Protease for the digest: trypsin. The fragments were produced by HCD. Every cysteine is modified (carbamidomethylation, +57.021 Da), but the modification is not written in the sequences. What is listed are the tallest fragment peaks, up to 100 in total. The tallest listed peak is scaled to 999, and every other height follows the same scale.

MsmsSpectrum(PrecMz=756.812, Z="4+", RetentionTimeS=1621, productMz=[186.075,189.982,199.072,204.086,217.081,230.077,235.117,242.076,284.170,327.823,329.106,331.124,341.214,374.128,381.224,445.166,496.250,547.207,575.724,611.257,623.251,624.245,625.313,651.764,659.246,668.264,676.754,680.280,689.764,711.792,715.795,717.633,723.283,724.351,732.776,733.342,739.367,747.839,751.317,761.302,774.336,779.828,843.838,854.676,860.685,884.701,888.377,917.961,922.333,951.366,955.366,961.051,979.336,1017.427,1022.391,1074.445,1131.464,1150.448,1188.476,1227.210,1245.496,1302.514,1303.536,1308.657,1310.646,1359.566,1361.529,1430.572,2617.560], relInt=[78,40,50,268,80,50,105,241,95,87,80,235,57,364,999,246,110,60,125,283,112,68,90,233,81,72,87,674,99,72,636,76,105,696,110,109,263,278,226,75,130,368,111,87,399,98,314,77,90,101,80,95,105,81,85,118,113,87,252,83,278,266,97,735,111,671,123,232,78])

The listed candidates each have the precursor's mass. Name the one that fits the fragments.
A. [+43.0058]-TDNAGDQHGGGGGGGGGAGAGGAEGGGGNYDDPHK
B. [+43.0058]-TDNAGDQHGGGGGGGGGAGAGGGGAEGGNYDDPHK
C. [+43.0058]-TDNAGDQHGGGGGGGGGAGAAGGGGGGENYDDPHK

Candidate C, [+43.0058]-TDNAGDQHGGGGGGGGGAGAAGGGGGGENYDDPHK. Matched b and y ions: 14 for A, 13 for B and 22 for C.

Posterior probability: 99%
What each peak is: y3 at 381.224; y14^2 at 680.280; y14 at 1359.566; y15^2 at 715.795; y31^3 at 860.685; y17^2 at 779.828; b3 at 374.128; y7 at 888.377; y12 at 1245.496; y13 at 1302.514; y11 at 1188.476; b4 at 445.166; b2-H2O at 242.076; y13^2 at 651.764; y15 at 1430.572; y16^2 at 751.317; y6 at 774.336; y9 at 1074.445; y10 at 1131.464; y12^2 at 623.251; y19^2 at 843.838; y4 at 496.250; internal PH at 235.117; b10-NH3 at 979.336; b17-NH3^2 at 689.764; y2 at 284.170; b9-NH3 at 922.333; y8 at 1017.427; b12-NH3^2 at 547.207; internal DN at 230.077